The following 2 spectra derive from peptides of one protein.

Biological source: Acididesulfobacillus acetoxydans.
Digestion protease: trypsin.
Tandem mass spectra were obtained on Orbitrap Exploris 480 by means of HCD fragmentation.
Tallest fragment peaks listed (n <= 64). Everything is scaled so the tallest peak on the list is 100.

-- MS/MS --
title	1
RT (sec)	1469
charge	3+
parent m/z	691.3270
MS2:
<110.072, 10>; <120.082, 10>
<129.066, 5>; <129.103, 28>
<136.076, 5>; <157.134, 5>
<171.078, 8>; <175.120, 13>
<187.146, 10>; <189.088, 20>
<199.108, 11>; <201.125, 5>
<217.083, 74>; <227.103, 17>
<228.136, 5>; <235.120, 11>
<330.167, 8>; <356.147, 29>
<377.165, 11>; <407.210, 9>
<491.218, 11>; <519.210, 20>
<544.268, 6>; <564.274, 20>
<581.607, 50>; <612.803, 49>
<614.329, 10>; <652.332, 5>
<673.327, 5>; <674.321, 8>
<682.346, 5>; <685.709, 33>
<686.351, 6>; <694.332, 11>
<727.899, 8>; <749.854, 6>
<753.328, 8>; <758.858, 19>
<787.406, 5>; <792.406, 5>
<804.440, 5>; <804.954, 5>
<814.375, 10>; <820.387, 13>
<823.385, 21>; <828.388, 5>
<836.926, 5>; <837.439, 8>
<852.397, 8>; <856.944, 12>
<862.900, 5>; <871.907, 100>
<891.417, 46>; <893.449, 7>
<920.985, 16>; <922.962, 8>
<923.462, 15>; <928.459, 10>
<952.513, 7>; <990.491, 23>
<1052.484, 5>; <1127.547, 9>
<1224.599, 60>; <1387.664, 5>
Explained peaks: 110.072 (H immonium), 120.082 (F immonium), 136.076 (Y immonium), 175.120 (y1), 189.088 (a2), 199.108 (internal-PE-CO), 217.083 (b2), 227.103 (internal-PE), 235.120 (internal-PH), 330.167 (b3), 356.147 (internal-PEE), 407.210 (y3), 519.210 (internal-PEEY), 544.268 (y4), 564.274 (y9^2), 581.607 (y14^3), 612.803 (y10^2), 673.327 (y5-H2O), 694.332 (y11^2), 749.854 (y12-H2O^2), 753.328 (internal-PEEYPH), 758.858 (y12^2), 814.375 (y13-H2O^2), 820.387 (y6), 823.385 (y13^2), 862.900 (y14-H2O^2), 871.907 (y14^2), 891.417 (y7), 990.491 (y8), 1127.547 (y9), 1224.599 (y10), 1387.664 (y11)
Proposed peptide: TDLPEEYPHVAEFHTMR (99%)

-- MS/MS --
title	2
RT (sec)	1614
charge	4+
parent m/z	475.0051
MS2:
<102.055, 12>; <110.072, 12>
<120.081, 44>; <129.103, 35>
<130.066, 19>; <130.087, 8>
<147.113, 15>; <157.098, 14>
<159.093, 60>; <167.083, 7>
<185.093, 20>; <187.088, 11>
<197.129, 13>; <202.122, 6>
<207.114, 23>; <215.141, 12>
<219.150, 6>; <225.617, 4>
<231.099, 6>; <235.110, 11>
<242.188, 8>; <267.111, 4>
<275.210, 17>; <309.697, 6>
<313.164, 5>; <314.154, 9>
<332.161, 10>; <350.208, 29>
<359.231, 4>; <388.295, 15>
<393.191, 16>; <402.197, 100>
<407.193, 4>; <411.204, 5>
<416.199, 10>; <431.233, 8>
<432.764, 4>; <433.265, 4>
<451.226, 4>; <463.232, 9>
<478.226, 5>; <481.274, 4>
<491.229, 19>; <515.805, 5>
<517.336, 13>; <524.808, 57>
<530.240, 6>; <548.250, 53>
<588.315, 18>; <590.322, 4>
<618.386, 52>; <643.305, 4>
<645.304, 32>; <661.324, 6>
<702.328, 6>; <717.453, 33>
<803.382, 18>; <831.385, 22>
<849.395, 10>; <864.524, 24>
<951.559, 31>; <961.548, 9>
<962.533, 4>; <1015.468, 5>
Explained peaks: 102.055 (a1), 110.072 (H immonium), 120.081 (F immonium), 129.103 (y1-H2O), 130.087 (y1-NH3), 147.113 (y1), 157.098 (internal-PS-CO), 159.093 (W immonium), 167.083 (internal-PS-H2O), 185.093 (internal-PS), 207.114 (internal-SF-CO), 215.141 (a2), 231.099 (internal-TE), 235.110 (internal-SF), 242.188 (internal-IK), 267.111 (internal-EH), 275.210 (y2), 309.697 (y5^2), 332.161 (b6^2), 350.208 (y9^3), 359.231 (y6^2), 388.295 (y3), 416.199 (b7-H2O^2), 431.233 (internal-PSFV), 432.764 (y7^2), 433.265 (y7^2 13C), 478.226 (internal-HGPW), 491.229 (b4-H2O), 515.805 (y9-H2O^2), 517.336 (y4), 524.808 (y9^2), 548.250 (b5-H2O), 618.386 (y5), 645.304 (b6-H2O), 661.324 (internal-PSFVTE), 717.453 (y6), 831.385 (b7-H2O), 849.395 (b7), 864.524 (y7), 951.559 (y8), 1015.468 (b9-H2O)
Proposed peptide: ELEHGPWPSFVTEIKK (99%)

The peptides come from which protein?
Sulfite reductase (NADPH) (DEACI_0668, A0A8S0W6P1).

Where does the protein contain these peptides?
ELEHGPWPSFVTEIKK (11-26), TDLPEEYPHVAEFHTMR (72-88).

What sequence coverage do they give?
8% (33 of 395 residues).